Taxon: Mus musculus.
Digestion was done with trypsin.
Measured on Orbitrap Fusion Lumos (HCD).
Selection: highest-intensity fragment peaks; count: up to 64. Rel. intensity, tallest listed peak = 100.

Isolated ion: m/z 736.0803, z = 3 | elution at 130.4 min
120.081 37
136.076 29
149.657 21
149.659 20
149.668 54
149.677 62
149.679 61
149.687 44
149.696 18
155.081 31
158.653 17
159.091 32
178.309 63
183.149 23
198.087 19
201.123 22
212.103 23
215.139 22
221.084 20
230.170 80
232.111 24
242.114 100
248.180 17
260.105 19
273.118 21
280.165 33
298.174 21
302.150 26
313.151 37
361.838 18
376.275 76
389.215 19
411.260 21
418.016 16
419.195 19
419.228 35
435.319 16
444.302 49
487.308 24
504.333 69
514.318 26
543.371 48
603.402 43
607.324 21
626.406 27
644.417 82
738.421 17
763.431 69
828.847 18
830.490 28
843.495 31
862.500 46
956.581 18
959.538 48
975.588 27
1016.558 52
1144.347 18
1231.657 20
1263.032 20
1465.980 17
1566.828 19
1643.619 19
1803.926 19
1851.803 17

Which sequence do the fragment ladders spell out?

Since the precursor at m/z 736.0803 has charge 3+, its neutral mass is 2205.219 Da.

Starting from water plus a proton (19.018), the y series reads from the C-terminus:
y1 376.275: +357.257 = K(+229.16)
y2 504.333: +128.058 = Q
y3 603.402: +99.069 = V
y4 763.431: +160.029 = C(+57.02)
y5 862.500: +99.069 = V
y6 975.588: +113.088 = L/I
From the last y ion to the whole peptide (MH+): 1230.64 = an unresolved gap

b series, N-terminal residue first, counted from a proton (1.007):
b2 444.302: +443.295 = a gap that may be L/I + T, after taking off the terminal +229.16 (this step gives no order)
b3 543.371: +99.069 = V
b4 644.417: +101.046 = T
b5 830.490: +186.073 = W
b6 959.538: +129.048 = E
b7 1016.558: +57.020 = G
b9 1231.657: +215.099 = a gap that may be N + T, or Q + S (this step gives no order)

Result: [443.295 Da]VTWEG[215.099 Da]LVC[Carbamidomethyl]VQK[TMT6plex], incomplete where a mass is shown. L is written for L/I.

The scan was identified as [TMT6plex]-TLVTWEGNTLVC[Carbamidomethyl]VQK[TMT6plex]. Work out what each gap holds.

Gap 443.295 -> [TMT6plex]-TL (443.295)
Gap 215.099 -> NT (215.091)
The whole peptide comes to 2205.223 Da, against 2205.219 measured.

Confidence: 0.99
Fragment ions: {"y1": 376.275, "y2": 504.333, "y3": 603.402, "y4": 763.431, "y5": 862.500, "y6": 975.588, "b2": 444.302, "b3": 543.371, "b4": 644.417, "b5": 830.490, "b6": 959.538, "b7": 1016.558, "b9": 1231.657, "y2-NH3": 487.308, "b4-H2O": 626.406, "internal GNT": 273.118, "imm(W)": 159.091, "tag ion": 230.170}